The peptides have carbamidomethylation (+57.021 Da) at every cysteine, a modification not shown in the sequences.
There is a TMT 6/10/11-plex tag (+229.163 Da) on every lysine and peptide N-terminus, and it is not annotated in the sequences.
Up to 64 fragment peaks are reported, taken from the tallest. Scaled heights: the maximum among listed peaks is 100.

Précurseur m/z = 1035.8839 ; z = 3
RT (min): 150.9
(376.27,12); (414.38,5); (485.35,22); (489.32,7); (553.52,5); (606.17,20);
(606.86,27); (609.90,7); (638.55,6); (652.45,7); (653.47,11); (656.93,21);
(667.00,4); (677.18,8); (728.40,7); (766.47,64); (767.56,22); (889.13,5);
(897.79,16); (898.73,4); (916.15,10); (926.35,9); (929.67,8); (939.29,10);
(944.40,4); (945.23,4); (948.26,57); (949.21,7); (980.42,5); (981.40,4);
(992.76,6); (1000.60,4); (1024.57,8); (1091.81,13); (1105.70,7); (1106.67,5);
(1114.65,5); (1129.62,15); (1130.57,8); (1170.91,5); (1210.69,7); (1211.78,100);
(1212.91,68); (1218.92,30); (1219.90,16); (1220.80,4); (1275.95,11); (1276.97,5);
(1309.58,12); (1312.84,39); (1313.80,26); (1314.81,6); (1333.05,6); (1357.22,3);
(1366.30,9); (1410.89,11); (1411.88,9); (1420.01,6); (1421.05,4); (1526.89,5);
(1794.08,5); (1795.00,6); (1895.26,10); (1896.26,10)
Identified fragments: 376.27 -> y1 | 414.38 -> b2 | 485.35 -> b3 | 489.32 -> y2 | 652.45 -> y3 | 653.47 -> b5 | 656.93 -> y9(2+) | 667.00 -> b12(2+) | 766.47 -> y4 | 767.56 -> y4 iso1 | 897.79 -> b16(2+) | 916.15 -> y14(2+) | 926.35 -> y5 | 939.29 -> b17-H2O(2+) | 944.40 -> y15(2+) | 948.26 -> b17(2+) | 992.76 -> b8 | 1105.70 -> b9 | 1106.67 -> b9 iso1 | 1114.65 -> y7 | 1211.78 -> y8 | 1212.91 -> y8 iso1 | 1218.92 -> b10 or b22-H2O(2+) | 1275.95 -> b11 | 1276.97 -> b11 iso1 | 1309.58 -> b23(2+) | 1312.84 -> y9 | 1313.80 -> y9 iso1 | 1333.05 -> b12 | 1420.01 -> b13 | 1421.05 -> b13 iso1 | 1526.89 -> y11 | 1794.08 -> b16 | 1795.00 -> b16 iso1 | 1895.26 -> b17 | 1896.26 -> b17 iso1
Sequence: ALAPALPELLGGSCDVTPSTCNYLK 99%
PTMs: only the fixed ones
Elemental formula: C131[13C]8H227N31[15N]2O42S2
Theoretical neutral mass: 3104.6292 Da
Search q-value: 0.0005
Organism: Paratrimastix pyriformis
Specificity: one end was not made by the enzyme
Order taken from the database: A1-L2, P4-A5, L6-E8, D15-V16, S19-T20

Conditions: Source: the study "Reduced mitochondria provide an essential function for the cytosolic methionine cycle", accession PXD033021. The sample originates from Paratrimastix pyriformis. Sample details: material: cells; tmt channels: differential centrifugation subcellular fractions (LOPIT). The peptides come from proteins digested with trypsin. Spectra were recorded on Orbitrap Fusion using CID fragmentation. Low-resolution MS/MS; allow 0.5 m/z on fragment masses.